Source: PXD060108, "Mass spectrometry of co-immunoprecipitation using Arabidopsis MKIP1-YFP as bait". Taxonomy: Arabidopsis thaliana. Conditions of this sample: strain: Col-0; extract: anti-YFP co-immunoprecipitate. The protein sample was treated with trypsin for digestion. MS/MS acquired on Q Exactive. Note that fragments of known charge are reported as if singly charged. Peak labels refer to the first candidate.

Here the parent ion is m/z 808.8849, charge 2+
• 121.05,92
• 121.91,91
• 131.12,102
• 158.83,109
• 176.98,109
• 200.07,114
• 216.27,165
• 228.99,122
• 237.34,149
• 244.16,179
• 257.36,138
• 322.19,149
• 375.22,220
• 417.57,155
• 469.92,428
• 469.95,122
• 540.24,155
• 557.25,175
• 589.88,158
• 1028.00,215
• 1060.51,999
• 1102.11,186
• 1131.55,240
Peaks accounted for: y2+ +PK (244.16) | y10+ (1060.51) | y11+ +A (1131.55) | b5+ (557.25)
Candidates, best first:
* DIEQAPTESDSLSPK (confidence 60%)
Precursor neutral mass: 1615.755 Da